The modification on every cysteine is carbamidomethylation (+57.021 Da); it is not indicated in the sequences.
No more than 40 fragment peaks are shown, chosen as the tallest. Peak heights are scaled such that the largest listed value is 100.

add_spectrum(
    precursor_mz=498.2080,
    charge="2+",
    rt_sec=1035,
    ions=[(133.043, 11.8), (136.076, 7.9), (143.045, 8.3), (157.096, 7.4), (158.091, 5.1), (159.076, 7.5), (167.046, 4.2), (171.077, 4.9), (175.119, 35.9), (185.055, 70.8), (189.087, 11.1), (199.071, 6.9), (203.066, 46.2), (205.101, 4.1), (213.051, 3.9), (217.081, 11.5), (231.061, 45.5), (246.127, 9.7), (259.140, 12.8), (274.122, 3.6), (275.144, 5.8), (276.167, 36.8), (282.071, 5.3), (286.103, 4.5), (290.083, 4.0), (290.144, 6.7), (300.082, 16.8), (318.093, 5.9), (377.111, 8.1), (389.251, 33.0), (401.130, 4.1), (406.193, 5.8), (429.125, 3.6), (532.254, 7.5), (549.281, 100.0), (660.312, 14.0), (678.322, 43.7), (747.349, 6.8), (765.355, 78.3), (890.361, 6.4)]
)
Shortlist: {"DDSECITR": 0.99}
Modifications: only the fixed ones
Precursor mass error: -1.1 ppm
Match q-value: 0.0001
Taxon: Homo sapiens
Observed mass: 994.401 Da
Ions assigned:
- y1, 175.12
- y2, 276.17
- y3, 389.25
- y4, 549.28
- y4(2+), 275.14
- y5, 678.32
- y6, 765.36
- b2, 231.06
- b3, 318.09
- y1-17, 158.09
- y2-17, 259.14
- y4-17, 532.25
- y5-18, 660.31
- y6-18, 747.35
- b2-18, 213.05
- b3-18, 300.08
- b4-18, 429.13
- a2, 203.07
- int SE-28, 189.09
- int SE-18, 199.07
- int SE, 217.08
- int CI-28, 246.13
- int CI, 274.12
- int EC, 290.08
- int SEC, 377.11
- imm C(cam), 133.04

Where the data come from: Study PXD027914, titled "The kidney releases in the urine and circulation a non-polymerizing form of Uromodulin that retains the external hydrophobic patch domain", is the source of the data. Taxon: Homo sapiens. Digestion protease: trypsin. Precursor fragmentation: HCD.